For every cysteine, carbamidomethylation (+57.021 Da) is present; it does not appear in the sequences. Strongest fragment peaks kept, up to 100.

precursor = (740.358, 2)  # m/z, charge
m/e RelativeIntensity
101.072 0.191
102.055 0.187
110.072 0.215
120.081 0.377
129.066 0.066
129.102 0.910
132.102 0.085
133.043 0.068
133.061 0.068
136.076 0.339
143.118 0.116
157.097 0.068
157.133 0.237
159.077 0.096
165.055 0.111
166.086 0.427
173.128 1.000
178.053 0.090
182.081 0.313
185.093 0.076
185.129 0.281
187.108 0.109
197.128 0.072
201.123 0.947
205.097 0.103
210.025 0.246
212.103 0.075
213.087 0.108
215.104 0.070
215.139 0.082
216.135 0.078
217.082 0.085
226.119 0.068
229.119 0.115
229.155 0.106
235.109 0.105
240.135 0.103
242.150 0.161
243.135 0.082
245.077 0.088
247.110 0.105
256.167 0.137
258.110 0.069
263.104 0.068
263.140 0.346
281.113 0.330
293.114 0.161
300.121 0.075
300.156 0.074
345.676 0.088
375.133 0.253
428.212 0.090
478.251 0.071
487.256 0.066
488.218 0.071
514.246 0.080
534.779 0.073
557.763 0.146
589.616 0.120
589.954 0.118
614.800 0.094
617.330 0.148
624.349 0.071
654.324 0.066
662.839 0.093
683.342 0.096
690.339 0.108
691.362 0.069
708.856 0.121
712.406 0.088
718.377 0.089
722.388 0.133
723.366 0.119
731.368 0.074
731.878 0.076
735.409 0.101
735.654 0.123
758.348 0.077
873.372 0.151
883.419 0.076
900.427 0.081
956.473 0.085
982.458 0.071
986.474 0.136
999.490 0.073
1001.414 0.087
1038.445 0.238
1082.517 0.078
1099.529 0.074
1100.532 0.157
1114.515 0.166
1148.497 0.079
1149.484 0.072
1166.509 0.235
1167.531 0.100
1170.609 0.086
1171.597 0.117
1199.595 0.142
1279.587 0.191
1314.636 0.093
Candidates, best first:
  TVIQNRQ(deam)DGSVDF	medium
  TVIQN(deam)RQDGSVDF	very low
Protein's organism: Homo sapiens
Neutral mass: 1478.701 Da
Identified fragments (top candidate):
101.072: imm(Q)
120.081: imm(F)
166.086: y1
173.128: a2
201.123: b2
263.104: y2-H2O
281.113: y2
712.406: b6
956.473: b8
1038.445: y9
1082.517: b10-H2O
1100.532: b10
1148.497: y10-H2O
1149.484: y10-NH3
1166.509: y10
1171.597: a11
1199.595: b11
1279.587: y11
1314.636: b12

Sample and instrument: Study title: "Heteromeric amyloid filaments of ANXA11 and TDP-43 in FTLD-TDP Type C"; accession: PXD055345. The specimen is from Homo sapiens. Sample details: material: prefrontal cortex, sarkosyl-insoluble filament extract; clinical group: FTLD-TDP type C; extract: sarkosyl-insoluble, chymotrypsin digest; fraction: 1. Peptides were generated by digestion with chymotrypsin. For these measurements the instrument was Q Exactive Plus and fragmentation was done by HCD.